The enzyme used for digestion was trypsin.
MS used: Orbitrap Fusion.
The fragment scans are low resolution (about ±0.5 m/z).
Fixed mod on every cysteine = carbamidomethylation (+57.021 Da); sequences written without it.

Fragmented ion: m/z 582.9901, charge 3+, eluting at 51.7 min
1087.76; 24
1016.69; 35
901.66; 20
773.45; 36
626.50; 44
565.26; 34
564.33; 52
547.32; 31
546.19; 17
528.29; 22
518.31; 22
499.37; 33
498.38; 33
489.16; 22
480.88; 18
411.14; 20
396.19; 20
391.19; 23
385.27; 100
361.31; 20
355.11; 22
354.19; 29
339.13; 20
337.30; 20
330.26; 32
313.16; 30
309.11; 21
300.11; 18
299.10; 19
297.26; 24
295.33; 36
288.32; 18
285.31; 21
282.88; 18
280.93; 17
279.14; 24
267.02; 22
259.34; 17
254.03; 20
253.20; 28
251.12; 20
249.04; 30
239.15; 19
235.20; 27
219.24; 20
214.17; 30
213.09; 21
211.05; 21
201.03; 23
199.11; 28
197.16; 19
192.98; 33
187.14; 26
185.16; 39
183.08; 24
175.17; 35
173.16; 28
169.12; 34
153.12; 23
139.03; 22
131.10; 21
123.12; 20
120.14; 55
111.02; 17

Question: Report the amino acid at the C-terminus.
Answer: Residue: arginine (R).

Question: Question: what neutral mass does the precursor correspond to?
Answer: Using (m/z − 1.00728) × 3, the mass is 1745.948 Da.

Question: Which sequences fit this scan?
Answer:
1) GGVVFSLADQFQIPIR (prob. 99%)

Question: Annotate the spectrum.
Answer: 120.14 (imm(F)), 175.17 (y(1)), 214.17 (b(3)), 288.32 (y(2)), 313.16 (b(4)), 385.27 (y(3)), 498.38 (y(4)), 547.32 (b(6)), 626.50 (y(5)), 773.45 (y(6)), 901.66 (y(7)), 1016.69 (y(8)), 1087.76 (y(9))